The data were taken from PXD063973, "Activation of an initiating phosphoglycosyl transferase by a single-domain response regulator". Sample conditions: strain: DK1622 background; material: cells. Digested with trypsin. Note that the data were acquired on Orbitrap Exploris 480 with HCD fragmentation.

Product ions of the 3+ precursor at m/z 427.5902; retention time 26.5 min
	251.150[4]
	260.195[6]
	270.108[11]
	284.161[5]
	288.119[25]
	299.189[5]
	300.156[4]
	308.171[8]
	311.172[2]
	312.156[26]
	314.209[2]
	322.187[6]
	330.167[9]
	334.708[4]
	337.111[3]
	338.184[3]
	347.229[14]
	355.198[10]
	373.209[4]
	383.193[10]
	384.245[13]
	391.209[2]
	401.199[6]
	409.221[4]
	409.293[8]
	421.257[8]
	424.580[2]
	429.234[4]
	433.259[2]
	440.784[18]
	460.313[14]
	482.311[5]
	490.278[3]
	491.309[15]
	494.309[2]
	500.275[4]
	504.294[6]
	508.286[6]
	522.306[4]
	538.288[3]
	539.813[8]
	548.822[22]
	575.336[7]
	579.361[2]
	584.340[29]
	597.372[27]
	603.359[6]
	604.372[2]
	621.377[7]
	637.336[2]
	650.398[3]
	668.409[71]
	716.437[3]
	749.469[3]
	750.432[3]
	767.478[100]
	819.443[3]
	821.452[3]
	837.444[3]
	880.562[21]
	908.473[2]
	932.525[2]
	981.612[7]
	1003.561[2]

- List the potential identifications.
  1. LADTIVAHLSLK - 99%

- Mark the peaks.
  [(260.195, "y2"), (347.229, "y3"), (460.313, "y4"), (597.372, "y5"), (299.189, "y5++"), (668.409, "y6"), (334.708, "y6++"), (767.478, "y7"), (384.245, "y7++"), (880.562, "y8"), (440.784, "y8++"), (981.612, "y9"), (491.309, "y9++"), (548.822, "y10++"), (584.340, "y11++"), (300.156, "b3"), (401.199, "b4"), (821.452, "b8"), (579.361, "y5-H2O"), (650.398, "y6-H2O"), (749.469, "y7-H2O"), (539.813, "y10-H2O++"), (575.336, "y11-H2O++"), (383.193, "b4-H2O"), (1003.561, "b10-H2O"), (373.209, "a4"), (251.150, "HL internal"), (270.108, "ADT-H2O internal"), (288.119, "ADT internal"), (308.171, "VAH internal"), (312.156, "DTI-H2O internal"), (314.209, "TIV internal"), (322.187, "AHL internal"), (330.167, "DTI internal"), (338.184, "HLS internal"), (409.221, "AHLS internal"), (421.257, "IVAH internal"), (429.234, "DTIV internal")]

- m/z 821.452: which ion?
  The peak at m/z 821.452 comes from b8, that is, the first 8 residues (LADTIVAH), charge 1+.

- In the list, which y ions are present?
  y2, y3, y4, y5, y6, y7, y8, y9, y10 and y11.

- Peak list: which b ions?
  b3, b4 and b8.

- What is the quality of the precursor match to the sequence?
  Calc. m/z 427.5906, error -0.9 ppm.